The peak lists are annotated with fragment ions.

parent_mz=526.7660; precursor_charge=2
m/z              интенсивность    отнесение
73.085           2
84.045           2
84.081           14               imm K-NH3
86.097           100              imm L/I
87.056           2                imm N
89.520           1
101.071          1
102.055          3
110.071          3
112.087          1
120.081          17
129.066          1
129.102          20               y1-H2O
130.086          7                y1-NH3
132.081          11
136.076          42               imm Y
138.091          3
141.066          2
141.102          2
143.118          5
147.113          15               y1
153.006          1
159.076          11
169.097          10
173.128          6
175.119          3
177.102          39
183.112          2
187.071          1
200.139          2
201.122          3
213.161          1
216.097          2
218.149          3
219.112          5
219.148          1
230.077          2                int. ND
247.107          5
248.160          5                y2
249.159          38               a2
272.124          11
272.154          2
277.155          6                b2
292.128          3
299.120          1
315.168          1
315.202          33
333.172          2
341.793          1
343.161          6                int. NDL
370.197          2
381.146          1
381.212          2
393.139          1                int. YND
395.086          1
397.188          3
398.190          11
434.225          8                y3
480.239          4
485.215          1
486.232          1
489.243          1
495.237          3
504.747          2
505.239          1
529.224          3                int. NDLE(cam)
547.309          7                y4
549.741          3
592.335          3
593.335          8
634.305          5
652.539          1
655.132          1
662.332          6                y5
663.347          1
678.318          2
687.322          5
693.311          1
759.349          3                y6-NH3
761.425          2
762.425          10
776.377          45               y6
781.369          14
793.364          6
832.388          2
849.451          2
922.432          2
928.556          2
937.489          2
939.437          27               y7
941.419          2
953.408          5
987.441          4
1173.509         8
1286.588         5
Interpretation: IYNDLE(cam)TK [fairly high]
Bonds covered: 7 of 7
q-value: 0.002
Residues the ladder does not order: none

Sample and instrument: The origin of the sample is Flavobacterium johnsoniae. Sample details: strain: CJ1827 (streptomycin-resistant derivative of ATCC 17061); material: cell lysate; medium: Casitone Yeast Extract (CYE); extract: anti-GFP co-immunoprecipitation after DSSO cross-linking. Protein digestion was performed with trypsin. The mass spectrometer used for acquisition was Q Exactive Plus. The peak lists were processed by MaxQuant, which moves fragments of known charge to their 1+ m/z.